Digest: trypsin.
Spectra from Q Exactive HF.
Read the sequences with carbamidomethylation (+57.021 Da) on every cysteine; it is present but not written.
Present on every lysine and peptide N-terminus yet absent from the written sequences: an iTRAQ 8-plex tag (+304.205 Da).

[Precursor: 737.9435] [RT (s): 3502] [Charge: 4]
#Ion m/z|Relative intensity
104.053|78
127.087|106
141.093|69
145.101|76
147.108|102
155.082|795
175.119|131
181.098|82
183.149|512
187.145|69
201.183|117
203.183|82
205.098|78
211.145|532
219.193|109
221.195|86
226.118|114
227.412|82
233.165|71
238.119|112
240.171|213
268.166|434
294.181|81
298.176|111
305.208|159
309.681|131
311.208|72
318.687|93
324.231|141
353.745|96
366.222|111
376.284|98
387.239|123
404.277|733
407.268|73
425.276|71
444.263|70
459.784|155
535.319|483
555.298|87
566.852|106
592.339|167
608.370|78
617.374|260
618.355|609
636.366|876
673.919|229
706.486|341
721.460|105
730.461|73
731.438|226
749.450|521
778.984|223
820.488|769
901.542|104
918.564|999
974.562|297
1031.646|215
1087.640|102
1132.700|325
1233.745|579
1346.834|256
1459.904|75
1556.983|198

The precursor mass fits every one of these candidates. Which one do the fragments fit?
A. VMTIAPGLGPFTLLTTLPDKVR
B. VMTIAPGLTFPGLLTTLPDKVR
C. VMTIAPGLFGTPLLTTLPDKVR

(C)
Tally of matched b and y ions: 21 for A, 21 for B and 23 for C.

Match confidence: near certain
Identified fragments:
104.053: immonium M
127.087: internal PG-CO
155.082: internal PG
175.119: y1
183.149: internal PL-CO
205.098: internal FG
211.145: internal PL
226.118: internal APG
268.166: internal PGL
353.745: y3^2+
376.284: a1
404.277: b1
425.276: internal TPLL
459.784: y5^2+
535.319: b2
566.852: y7^2+
608.370: a3
617.374: y8^2+
618.355: b3-H2O
636.366: b3
673.919: y9^2+
706.486: y3
721.460: y10-H2O^2+
730.461: y10^2+
731.438: b4-H2O
749.450: b4
778.984: y11^2+
820.488: b5
901.542: y5-NH3
918.564: y5
974.562: b7
1031.646: y6
1087.640: b8
1132.700: y7
1233.745: y8
1346.834: y9
1459.904: y10
1556.983: y11